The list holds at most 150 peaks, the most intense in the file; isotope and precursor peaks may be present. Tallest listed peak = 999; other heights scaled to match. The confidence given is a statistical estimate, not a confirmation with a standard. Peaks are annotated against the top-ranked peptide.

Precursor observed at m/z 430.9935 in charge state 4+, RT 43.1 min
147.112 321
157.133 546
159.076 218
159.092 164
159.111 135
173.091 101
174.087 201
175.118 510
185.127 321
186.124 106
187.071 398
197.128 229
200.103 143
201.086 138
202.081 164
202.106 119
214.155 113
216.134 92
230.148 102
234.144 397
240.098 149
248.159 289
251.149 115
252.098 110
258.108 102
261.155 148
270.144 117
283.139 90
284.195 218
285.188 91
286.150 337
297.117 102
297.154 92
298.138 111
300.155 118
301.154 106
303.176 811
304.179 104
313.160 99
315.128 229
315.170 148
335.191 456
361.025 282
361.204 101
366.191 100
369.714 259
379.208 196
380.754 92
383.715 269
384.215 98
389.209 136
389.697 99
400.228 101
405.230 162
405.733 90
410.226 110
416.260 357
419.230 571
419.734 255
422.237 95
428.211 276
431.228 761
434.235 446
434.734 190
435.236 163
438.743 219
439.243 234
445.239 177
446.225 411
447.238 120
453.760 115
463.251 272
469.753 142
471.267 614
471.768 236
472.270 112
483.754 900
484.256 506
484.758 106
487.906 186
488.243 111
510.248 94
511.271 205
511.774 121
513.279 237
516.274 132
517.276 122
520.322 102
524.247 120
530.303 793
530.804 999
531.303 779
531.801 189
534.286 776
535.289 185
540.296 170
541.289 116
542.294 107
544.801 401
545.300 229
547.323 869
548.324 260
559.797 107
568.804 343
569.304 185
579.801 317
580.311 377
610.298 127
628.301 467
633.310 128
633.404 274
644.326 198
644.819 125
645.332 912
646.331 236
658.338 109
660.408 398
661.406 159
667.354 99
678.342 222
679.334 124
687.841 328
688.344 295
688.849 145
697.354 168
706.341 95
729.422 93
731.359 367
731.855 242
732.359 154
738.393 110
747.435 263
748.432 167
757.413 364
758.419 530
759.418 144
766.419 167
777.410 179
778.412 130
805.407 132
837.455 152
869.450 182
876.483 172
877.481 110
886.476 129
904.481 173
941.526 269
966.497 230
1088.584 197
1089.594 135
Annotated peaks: 147.112 is y1, 234.144 is y2, 335.191 is y3, 463.251 is y4, 534.286 is y5, 185.127 is b2, 284.195 is b3, 520.322 is b5, 633.404 is b6, 941.526 is b10, 471.267 is b10²⁺, 1088.584 is b11, 544.801 is b11²⁺, 216.134 is y2-H2O, 159.092 is y3-H2O²⁺, 445.239 is y4-H2O, 446.225 is y4-NH3, 516.274 is y5-H2O, 157.133 is a2, 471.768 is b10²⁺ isotope, 472.270 is b10²⁺ 2nd isotope, 535.289 is y5 isotope, 545.300 is b11²⁺ isotope, 1089.594 is b11 isotope
Putative peptide: ALVVHIHGGGFVAQTSK
Match probability: 0.99
Other candidates: none
Modifications: none | Chemical formula: C78H125N23O21 | Error: +1.7 ppm | Intensity explained: 20% | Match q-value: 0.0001 | Protein match: Hormone-sensitive lipase (Lipe, P54310) | Residues: 343-359 | Taxon: Mus musculus | Order taken from the database: A1-L2, V4-H5, H7-G10
Probably mixed in: KKHADSVAELGEQIDNLQR (5+), giving 175.118 is y1, 303.176 is y2, 416.260 is y3, 530.303 is y4, 645.332 is y5, 766.419 is b7, 837.455 is b8, 886.476 is y7, 966.497 is b9

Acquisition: The sample is from Mus musculus. Sample details: material: tibialis anterior muscle (pooled); extract: diGly (K-ε-GG) ubiquitin remnant peptide enrichment. Enzyme used for proteolysis: trypsin. These are HCD spectra acquired on Orbitrap Fusion Lumos.